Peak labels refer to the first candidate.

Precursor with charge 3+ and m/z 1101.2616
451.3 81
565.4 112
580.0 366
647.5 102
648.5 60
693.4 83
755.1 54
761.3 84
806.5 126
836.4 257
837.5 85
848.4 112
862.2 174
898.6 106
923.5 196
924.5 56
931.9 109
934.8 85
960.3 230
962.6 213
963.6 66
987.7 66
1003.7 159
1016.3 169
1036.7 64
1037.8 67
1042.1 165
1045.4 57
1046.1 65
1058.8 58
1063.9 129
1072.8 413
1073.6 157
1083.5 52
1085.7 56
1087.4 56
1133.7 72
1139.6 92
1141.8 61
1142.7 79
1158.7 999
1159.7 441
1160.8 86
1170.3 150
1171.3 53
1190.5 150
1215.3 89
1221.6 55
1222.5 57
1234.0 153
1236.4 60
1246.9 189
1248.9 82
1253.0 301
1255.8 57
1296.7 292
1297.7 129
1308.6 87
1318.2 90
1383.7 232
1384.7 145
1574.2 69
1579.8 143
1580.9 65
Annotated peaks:
| m/z | ion |
|---|---|
| 451.3 | y_1 +K[TMTpro] |
| 565.4 | y_2 +N |
| 693.4 | y_3 +Q |
| 806.5 | y_4 +L |
| 962.6 | y_6 +GV |
| 1158.7 | y_8 +PV |
| 580.0 | y_8++ |
| 862.2 | y_13++ |
| 960.3 | y_15++ +PV |
| 1003.7 | y_16++ +S |
| 1234.0 | y_20++ |
| 836.4 | b_6 |
| 923.5 | b_7 +S |
| 1133.7 | b_9 +PL |
| 1296.7 | b_10 +Y |
| 1383.7 | b_11 +S |
| 1579.8 | b_13 +PV |
| 987.7 | b_16++ +SFC[Carbamidomethyl] |
| 1016.3 | b_17++ +G |
| 1072.8 | b_18++ +I |
| 1248.9 | b_22++ |
| 898.6 | b_15-H2O++ |
| 837.5 | b_6 iso1 |
| 924.5 | b_7 iso1 |
| 963.6 | y_6 iso1 |
| 1159.7 | y_8 iso1 |
| 1297.7 | b_10 iso1 |
| 1384.7 | b_11 iso1 |
| 1580.9 | b_13 iso1 |
Matches:
- [TMTpro]-NSSSGVSPLYSPVSFC[Carbamidomethyl]GIPVGVLQNK[TMTpro]: 99%
Modified residues: a TMTpro tag on the N-terminus, carbamidomethylation on C16 and a TMTpro tag on K26; Theoretical neutral mass: 3300.7673 Da; Error: -1.3 ppm; Share of listed intensity explained: 64%; Cleavages seen: 14 of 25; Species: Homo sapiens; Precursor neutral mass: 3300.763 Da; Order not fixed by the main ion series: N1-V6, P8-L9, P12-V13, S14-C16, P19-V20, G21-V22

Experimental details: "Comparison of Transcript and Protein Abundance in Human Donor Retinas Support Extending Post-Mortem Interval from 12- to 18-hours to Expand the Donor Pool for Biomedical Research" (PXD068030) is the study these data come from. This one is from Homo sapiens. Retina punches were lysed in SDS/TEAB by bead beating and sonication, then S-Trap trypsin digested and TMTpro 16-plex labelled. The mixture was split into 20 online high-pH fractions, then run on low-pH 140-min RP LC on an Orbitrap Eclipse with SPS-MS3. Sample details: material: retina (macular punch inferior to fovea); mixed in multiplex: post-mortem interval 12 h and 18 h, 7 donors; fraction: high pH fraction 33% acetonitrile. The protein sample was treated with trypsin for digestion. Instrument: Orbitrap Eclipse; fragmentation: CID. Expect fragment mass errors of up to 0.5 m/z.